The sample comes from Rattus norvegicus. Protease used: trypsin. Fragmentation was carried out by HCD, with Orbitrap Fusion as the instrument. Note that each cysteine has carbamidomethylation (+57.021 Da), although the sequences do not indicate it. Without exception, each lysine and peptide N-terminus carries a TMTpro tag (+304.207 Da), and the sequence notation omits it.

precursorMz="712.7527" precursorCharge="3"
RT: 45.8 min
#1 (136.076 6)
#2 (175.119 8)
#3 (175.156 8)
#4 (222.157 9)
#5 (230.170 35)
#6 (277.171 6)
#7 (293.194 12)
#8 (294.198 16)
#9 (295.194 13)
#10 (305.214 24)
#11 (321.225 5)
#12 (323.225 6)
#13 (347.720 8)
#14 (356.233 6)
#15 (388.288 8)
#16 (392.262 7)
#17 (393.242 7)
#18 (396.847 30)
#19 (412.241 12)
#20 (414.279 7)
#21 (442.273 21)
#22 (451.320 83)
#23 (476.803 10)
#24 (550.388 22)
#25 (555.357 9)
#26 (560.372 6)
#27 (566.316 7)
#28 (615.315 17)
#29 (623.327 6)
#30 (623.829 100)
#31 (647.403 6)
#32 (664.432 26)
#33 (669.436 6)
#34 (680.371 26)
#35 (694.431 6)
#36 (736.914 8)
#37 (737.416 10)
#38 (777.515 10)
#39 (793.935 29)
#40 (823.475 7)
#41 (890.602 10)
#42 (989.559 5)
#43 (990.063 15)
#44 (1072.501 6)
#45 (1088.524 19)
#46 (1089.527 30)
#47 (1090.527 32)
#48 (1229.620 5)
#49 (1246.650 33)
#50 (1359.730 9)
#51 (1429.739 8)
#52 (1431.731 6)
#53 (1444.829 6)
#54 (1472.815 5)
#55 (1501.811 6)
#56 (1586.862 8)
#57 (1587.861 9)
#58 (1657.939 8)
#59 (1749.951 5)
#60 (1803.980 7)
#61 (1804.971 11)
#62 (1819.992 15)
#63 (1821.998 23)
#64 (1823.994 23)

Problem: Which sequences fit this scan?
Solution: HLREYQDLLNVK
Probability correct: 0.99

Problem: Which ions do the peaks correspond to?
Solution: 136.08 (Imm-Y), 305.21 (tag ion), 347.72 (b_3-17^2), 356.23 (b_3^2), 412.24 (b_4-17^2), 414.28 (a_1), 442.27 (b_1), 451.32 (y_1), 550.39 (y_2), 555.36 (b_2), 566.32 (b_6^2), 615.32 (b_7-17^2), 623.83 (b_7^2), 647.40 (y_3-17), 664.43 (y_3), 680.37 (b_8^2), 694.43 (b_3-17), 736.91 (b_9^2), 737.42 (b_9^2 13C), 777.52 (y_4), 793.94 (b_10^2), 823.48 (b_4-17), 890.60 (y_5), 1229.62 (b_7-17), 1246.65 (b_7), 1359.73 (b_8), 1444.83 (a_9), 1472.82 (b_9), 1586.86 (b_10), 1587.86 (b_10 13C)

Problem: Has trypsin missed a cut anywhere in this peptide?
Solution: Cleavage was missed after R3, for a total of 1.